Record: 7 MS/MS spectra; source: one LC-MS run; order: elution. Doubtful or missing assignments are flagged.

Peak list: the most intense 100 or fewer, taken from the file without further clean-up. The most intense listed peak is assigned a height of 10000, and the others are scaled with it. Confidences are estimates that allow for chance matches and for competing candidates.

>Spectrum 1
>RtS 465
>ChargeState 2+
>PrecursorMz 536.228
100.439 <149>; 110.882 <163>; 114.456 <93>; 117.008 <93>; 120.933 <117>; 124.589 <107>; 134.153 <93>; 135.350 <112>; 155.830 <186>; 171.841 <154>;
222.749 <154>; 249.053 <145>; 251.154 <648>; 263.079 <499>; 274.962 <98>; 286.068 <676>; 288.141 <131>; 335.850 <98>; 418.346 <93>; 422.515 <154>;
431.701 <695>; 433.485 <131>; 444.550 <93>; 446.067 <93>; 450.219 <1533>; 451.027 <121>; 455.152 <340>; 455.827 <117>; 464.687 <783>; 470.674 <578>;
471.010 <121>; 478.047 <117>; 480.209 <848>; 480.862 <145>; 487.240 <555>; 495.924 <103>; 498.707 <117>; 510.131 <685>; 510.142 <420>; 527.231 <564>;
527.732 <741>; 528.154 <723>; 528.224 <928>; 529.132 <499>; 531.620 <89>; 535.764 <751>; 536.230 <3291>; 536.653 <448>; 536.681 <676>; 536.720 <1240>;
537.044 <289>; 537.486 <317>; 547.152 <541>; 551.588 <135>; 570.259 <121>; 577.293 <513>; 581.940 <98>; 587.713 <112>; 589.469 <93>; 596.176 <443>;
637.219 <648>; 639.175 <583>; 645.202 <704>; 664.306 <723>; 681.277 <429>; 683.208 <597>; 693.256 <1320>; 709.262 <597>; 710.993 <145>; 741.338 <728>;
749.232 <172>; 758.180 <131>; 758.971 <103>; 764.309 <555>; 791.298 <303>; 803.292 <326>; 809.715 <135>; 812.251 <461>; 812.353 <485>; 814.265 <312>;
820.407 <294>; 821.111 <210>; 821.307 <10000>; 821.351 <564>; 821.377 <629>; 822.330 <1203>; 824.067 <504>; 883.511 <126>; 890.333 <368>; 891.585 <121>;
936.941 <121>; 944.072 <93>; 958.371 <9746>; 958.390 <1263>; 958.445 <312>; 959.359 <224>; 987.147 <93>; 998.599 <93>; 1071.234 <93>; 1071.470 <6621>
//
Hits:
1. IHGAY(+79.97)SSEK - 0.75
Peak identities: y7 (821.307), y8 (958.371), precursor^2+ (536.230), y4 (450.219), y5 (693.256), precursor-18^2+ M+1 (527.732), b2 (251.154), b6 (709.262), y8-18^2+ (470.674), precursor-18^2+ (527.231), precursor-98^2+ (487.240), a6 (681.277), y7-18 (803.292)

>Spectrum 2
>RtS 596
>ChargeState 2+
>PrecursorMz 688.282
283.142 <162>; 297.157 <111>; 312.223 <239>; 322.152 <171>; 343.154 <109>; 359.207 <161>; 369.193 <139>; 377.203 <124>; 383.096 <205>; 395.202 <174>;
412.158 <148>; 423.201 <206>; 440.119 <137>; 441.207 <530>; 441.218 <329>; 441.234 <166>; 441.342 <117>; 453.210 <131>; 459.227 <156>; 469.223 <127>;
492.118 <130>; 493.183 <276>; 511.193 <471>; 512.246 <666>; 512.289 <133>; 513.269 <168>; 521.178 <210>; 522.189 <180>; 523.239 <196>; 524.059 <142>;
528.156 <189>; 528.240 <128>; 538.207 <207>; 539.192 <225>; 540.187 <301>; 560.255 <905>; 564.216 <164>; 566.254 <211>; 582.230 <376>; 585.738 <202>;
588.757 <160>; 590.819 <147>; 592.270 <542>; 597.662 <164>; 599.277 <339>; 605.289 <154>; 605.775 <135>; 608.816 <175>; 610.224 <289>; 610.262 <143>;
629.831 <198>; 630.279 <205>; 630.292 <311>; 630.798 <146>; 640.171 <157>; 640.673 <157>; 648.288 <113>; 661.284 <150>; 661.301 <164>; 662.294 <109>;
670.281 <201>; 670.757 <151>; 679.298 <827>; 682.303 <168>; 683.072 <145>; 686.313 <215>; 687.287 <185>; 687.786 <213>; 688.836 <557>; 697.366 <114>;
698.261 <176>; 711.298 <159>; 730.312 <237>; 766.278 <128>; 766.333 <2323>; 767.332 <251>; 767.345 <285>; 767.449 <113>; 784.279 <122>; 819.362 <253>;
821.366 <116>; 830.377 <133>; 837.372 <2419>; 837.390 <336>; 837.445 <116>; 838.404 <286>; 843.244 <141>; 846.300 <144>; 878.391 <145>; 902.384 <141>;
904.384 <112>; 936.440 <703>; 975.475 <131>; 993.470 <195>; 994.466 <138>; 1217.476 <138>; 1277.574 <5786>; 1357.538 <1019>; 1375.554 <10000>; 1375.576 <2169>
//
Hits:
1. TGS(+79.97)GGVASSSESNR - 0.95
Mods: phosphorylation on S3
Molecular formula: C48H83N18O27P
Bonds covered: 7 of 13
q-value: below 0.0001
Order not fixed by the main ion series: T1-G2, S3-G4, S10-R14
Peak identities: precursor (1375.554), y8 (837.372), y7 (766.333), y12-98^2+ (560.255), y6 (679.298), y9 (936.440), b7-98 (512.246), y5 (592.270), b6-98 (441.207), a6 (511.193), a7 (582.230), b8-98 (599.277), b7 (610.224), y8-18 (819.362), y7 M+1 (767.332), b6 (539.192), b9-98 (686.313), b6-18 (521.178), b4 (383.096), y10 (993.470), b11-98 (902.384), y10 M+1 (994.466), y12 (1217.476), b5 (440.119), b9-18 (766.278)

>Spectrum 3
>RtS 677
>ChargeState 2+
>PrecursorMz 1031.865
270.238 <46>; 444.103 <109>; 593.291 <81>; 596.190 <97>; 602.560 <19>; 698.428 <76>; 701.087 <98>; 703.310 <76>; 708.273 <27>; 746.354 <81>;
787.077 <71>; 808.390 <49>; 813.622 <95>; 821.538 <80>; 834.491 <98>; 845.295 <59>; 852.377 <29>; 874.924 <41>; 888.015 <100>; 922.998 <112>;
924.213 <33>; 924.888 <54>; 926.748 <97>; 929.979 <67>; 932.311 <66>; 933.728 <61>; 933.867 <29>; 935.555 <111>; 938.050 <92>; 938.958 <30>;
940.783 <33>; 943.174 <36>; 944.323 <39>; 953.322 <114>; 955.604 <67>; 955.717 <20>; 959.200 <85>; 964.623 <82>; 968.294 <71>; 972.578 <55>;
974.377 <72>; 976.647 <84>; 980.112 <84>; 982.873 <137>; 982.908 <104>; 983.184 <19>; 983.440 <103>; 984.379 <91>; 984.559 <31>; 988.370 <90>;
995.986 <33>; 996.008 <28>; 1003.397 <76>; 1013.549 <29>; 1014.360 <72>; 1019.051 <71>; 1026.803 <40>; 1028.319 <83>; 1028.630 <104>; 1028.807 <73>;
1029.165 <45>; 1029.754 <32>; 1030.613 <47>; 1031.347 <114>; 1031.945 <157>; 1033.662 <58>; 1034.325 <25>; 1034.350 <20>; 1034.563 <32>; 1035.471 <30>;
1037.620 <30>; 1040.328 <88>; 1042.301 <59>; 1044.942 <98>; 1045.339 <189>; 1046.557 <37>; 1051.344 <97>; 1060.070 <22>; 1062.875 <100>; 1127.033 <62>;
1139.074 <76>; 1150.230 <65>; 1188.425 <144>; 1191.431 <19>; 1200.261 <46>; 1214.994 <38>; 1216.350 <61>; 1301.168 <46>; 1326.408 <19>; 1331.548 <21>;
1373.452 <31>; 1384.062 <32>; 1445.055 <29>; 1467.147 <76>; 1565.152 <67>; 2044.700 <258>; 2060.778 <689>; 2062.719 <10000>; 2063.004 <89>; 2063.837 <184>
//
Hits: no peptide assigned

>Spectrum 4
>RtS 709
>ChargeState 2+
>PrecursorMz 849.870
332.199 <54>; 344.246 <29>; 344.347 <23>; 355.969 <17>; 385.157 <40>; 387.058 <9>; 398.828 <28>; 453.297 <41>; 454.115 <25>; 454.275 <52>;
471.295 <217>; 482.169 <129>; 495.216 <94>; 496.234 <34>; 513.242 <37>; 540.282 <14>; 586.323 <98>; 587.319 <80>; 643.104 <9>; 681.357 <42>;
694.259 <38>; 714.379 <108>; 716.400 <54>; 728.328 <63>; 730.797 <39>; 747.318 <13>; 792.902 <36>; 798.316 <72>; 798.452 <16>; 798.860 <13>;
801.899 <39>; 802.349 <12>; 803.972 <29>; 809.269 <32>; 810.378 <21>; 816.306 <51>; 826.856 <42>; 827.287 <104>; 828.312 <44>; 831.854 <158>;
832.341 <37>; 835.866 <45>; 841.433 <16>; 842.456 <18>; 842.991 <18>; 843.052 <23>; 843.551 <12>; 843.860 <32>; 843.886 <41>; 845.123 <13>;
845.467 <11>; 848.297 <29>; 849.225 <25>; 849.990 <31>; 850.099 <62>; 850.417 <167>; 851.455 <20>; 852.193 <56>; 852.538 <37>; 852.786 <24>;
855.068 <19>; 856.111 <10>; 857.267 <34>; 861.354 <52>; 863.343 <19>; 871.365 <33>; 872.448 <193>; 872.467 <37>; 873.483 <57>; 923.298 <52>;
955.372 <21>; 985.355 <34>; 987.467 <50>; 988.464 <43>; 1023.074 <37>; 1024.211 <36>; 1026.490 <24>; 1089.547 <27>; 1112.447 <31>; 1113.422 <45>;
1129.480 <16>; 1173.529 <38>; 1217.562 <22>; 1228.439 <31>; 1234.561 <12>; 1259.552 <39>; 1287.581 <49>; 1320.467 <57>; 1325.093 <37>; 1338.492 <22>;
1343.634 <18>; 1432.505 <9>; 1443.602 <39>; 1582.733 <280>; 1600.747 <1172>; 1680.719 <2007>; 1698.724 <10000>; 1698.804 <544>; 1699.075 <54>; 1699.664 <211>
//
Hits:
1. EKGS(+79.97)ETDSAQDQPVK - 0.80
2. EKGSET(+79.97)DSAQDQPVK - 0.05
Same sequence; the site is what is uncertain.
Peak identities (best match): precursor (1698.724), y4 (471.295), y8 (872.448), b4 (482.169), y6 (714.379), b7 (827.287), y5 (586.323), y4-17 (454.275), y9 (987.467), b10 (1113.422), y9 M+1 (988.464), b6-18 (694.259), b5-98 (513.242), b9 (985.355), b7-18 (809.269), b11 (1228.439), b12-18 (1338.492), y11 (1217.562), y13-98 (1343.634)

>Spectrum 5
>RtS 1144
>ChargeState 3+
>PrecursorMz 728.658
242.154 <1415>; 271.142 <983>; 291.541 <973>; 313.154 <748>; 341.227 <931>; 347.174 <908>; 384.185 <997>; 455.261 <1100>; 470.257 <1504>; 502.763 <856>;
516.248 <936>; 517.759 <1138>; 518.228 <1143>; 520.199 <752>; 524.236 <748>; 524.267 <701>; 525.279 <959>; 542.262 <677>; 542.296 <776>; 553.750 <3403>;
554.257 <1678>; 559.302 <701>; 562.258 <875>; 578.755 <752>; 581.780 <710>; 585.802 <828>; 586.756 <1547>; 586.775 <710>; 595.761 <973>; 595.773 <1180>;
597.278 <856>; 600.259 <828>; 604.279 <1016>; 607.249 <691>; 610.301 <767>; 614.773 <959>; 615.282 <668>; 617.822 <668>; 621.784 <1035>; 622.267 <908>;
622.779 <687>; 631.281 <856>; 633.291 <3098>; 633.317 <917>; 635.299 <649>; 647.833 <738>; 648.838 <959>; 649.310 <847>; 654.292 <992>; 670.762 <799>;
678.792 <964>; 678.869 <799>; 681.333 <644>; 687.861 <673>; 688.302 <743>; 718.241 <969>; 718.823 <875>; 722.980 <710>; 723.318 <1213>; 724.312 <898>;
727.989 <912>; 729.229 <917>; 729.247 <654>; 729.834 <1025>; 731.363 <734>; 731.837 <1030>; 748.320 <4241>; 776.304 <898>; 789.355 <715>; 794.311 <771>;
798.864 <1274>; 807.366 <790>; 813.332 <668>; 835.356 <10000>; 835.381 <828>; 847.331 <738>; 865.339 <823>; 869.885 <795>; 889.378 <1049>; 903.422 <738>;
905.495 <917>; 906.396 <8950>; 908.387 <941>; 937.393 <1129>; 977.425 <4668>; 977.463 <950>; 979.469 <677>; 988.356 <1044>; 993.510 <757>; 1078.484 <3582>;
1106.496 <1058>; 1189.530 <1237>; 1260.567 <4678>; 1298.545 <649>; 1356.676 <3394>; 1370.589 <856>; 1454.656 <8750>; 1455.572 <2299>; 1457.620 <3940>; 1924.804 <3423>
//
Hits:
1. IQAAAST(+79.97)PTNATAASDANTGDR - 0.75
2. IQAAAS(+79.97)TPTNATAASDANTGDR - 0.10
3. IQAAASTPT(+79.97)NATAASDANTGDR - 0.10
Same sequence; the site is what is uncertain.
Peak identities (best match): y8 (835.356), y9 (906.396), b13-18 (1260.567), y10 (977.425), y7 (748.320), y11 (1078.484), y20-18 (1924.804), y6 (633.291), b2 (242.154), b12-18 (1189.530), b7 (723.318), b5 (455.261), b11 (1106.496), y9-17 (889.378), int QAA (271.142), b6-17 (525.279), y3 (347.174), y5 (562.258), y17^2+ (865.339), b6 (542.296), int PTN (313.154), precursor-17^3+ (722.980), y6-18 (615.282), y16-17^2+ (813.332)

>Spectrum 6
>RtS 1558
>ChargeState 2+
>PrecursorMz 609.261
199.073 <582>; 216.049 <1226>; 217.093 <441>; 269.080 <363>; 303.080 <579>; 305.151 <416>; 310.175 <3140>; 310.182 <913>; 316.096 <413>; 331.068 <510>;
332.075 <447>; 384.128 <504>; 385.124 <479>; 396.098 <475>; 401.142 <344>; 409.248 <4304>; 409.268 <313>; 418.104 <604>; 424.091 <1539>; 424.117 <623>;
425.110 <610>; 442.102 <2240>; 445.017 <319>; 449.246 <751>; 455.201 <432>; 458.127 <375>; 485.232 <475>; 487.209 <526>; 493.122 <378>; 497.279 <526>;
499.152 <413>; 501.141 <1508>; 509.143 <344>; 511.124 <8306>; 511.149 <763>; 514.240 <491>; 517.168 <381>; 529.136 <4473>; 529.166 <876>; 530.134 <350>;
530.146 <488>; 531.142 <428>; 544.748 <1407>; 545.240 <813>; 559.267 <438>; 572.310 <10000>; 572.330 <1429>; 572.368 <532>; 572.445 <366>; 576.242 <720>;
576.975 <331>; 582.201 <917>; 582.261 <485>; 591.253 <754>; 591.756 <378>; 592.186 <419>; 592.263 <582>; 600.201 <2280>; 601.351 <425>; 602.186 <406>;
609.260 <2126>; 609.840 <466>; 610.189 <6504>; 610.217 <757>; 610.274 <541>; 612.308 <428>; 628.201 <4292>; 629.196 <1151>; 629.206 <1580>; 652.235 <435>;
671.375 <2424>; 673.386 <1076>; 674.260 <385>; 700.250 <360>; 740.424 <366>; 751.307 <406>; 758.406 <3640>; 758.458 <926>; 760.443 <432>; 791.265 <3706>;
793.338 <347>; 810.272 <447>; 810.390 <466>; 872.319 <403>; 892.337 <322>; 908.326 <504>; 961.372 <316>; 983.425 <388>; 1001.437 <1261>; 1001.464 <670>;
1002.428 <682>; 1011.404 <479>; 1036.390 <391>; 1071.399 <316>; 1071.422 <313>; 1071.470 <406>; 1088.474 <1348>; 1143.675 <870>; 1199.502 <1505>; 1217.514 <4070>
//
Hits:
1. ESY(+79.97)SVYVYK - 0.99
Mods: phosphorylation on Y3
Molecular formula: C54H77N10O20P
Bonds covered: 8 of 8
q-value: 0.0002
Order not fixed by the main ion series: none
Peak identities: y4 (572.310), b4-18 (529.136), y3 (409.248), b5-18 (628.201), precursor (1217.514), b6-18 (791.265), y6 (758.406), y2 (310.175), y5 (671.375), b3-18 (442.102), precursor^2+ (609.260), b5-18 M+1 (629.206), y8^2+ (544.748), y8 (1088.474), y7 (1001.437), int SY(+79.97)S (418.104), b2-18 (199.073), int SY(+79.97) (331.068), y7-18 (983.425), int SY(+79.97)SV (517.168), b8 (1071.399)

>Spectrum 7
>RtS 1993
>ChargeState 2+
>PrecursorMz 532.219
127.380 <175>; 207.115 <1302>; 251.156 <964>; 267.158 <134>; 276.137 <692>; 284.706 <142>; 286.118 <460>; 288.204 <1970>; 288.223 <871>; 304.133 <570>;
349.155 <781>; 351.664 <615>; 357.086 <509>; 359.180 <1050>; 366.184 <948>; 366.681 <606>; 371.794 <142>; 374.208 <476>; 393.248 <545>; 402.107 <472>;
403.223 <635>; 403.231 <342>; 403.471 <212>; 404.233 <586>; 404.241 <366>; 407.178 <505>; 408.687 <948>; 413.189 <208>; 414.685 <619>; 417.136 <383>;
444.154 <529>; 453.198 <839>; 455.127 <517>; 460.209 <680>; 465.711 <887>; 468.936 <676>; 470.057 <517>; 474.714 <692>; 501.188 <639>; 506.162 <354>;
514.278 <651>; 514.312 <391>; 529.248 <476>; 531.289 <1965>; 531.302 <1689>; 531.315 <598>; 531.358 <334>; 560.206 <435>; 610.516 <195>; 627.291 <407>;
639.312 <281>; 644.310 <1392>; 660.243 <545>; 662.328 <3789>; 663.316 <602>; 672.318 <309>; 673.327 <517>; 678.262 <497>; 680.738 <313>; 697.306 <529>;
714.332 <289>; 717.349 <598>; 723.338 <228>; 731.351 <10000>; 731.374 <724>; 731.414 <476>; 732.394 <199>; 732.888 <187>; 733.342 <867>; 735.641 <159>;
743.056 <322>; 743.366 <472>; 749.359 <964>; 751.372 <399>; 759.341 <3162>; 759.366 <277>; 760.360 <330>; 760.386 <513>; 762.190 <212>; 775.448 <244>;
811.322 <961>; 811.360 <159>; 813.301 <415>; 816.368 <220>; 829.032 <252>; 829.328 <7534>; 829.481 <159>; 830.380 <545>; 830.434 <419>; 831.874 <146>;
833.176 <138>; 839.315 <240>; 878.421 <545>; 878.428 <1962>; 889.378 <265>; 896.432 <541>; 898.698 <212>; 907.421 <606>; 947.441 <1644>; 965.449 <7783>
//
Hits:
1. SFS(+79.97)MQDLR - 0.98
Mods: phosphorylation on S3
Molecular formula: C41H67N12O17PS
Bonds covered: 4 of 7
Order not fixed by the main ion series: S1-F2, M4-Q5, L7-R8
Peak identities: y6-98 (731.351), y6 (829.328), y5 (662.328), y2 (288.204), a2 (207.115), y6-18 (811.322), y6-98^2+ (366.184), y6-98^2+ M+1 (366.681), b3-98 (304.133), y7-98 (878.421), b6-98 (678.262), b3 (402.107), y3 (403.231)

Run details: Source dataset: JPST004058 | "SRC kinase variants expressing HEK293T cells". Sample species: Homo sapiens. HEK293T cells expressing GFP-fused SRC kinase domain variants were compared with GFP-only control cells. Phosphopeptides were enriched and analysed by phosphoproteomics to study the effects of the variants. Recorded for this sample: strain: HEK293T; material: cell lysate; extract: TiO2 phosphopeptide enrichment. Enzyme used for proteolysis: trypsin.